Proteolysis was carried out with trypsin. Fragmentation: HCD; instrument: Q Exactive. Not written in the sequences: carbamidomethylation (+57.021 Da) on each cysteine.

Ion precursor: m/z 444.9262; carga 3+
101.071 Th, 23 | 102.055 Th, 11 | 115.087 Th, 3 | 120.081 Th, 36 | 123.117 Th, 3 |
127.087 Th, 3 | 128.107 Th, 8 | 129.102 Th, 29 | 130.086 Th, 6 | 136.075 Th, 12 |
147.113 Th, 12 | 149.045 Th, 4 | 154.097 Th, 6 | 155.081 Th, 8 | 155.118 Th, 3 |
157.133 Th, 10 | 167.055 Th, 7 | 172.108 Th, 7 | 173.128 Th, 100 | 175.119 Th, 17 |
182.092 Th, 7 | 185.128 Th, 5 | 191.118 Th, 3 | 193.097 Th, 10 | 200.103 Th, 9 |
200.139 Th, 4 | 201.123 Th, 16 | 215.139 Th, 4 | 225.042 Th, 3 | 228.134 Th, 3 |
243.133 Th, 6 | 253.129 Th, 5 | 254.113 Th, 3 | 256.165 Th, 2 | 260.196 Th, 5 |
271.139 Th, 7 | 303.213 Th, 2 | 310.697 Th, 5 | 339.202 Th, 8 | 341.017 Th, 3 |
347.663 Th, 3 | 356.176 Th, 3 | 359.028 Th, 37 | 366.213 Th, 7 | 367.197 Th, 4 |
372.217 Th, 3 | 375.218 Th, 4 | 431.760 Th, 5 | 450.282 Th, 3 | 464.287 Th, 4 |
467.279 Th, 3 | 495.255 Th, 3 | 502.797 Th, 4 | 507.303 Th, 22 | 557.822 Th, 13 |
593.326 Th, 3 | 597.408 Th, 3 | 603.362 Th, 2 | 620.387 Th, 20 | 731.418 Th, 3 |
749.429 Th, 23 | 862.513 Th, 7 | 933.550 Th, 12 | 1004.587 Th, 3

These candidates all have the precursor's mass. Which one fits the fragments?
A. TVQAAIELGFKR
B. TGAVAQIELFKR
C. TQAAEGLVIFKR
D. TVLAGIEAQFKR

It is A, TVQAAIELGFKR.

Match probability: 99%
Annotated peaks:
a2: 173.128
immonium F: 120.081
immonium Q: 101.071
y6: 749.429
y4: 507.303
y5: 620.387
y1: 175.119
b2: 201.123
y10-H2O²⁺: 557.822
y8: 933.550
immonium E: 102.055
internal AI-CO: 157.133
internal QA: 200.103
y6-H2O²⁺: 366.213
y7: 862.513
internal QA-CO: 172.108
internal QAA: 271.139
internal IE: 243.133
y7²⁺: 431.760
internal AI: 185.128
y5²⁺: 310.697
y6²⁺: 375.218
internal IE-CO: 215.139
internal VQ-CO: 200.139
y9²⁺: 502.797
y8²⁺: 467.279
internal VQ: 228.134
y3: 450.282
y9: 1004.587
y6-H2O: 731.418
internal AAI: 256.165
y2: 303.213
y5-NH3: 603.362